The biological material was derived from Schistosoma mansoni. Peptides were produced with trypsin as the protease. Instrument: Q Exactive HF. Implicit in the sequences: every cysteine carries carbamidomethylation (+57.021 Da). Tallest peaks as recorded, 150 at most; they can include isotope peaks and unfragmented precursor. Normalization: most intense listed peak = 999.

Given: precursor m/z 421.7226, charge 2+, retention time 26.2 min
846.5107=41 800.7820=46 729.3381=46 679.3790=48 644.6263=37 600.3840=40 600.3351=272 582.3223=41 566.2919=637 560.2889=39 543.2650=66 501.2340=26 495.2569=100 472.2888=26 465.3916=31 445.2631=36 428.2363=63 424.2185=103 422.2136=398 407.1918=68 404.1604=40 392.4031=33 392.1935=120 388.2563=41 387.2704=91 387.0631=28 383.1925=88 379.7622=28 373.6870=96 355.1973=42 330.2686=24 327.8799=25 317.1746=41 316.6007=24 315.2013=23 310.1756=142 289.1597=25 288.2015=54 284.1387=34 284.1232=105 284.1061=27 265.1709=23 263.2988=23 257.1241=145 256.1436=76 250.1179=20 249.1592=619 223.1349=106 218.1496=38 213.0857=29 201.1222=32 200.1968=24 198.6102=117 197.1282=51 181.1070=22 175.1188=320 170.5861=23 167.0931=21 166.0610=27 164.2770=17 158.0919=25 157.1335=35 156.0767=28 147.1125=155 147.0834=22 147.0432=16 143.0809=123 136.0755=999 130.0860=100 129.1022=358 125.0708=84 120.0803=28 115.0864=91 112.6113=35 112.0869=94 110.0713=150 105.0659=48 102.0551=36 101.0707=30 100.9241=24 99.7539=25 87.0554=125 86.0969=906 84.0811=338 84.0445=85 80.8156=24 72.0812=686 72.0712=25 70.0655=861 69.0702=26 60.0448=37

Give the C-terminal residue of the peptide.
K, lysine.

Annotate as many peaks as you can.
y1 147.1125 | y2 310.1756 | y3 424.2185 | y4 495.2569 | y5 566.2919 | y6 679.3790 | y1-18 129.1022 | y1-17 130.0860 | y3-17 407.1918 | a2 249.1592 | internal-AAN 257.1241 | immonium K-17 84.0811 | immonium L/I 86.0969 | immonium N 87.0554 | immonium Y 136.0755

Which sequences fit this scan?
YIAANYK
Posterior probability: 99%
Other possibilities: none

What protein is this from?
Linker histone H1 (G4LZC4), residues 51 to 57.

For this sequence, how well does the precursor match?
Calculated m/z 421.7240 implies an error of -3.3 ppm.

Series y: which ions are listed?
y1, y2, y3, y4, y5 and y6.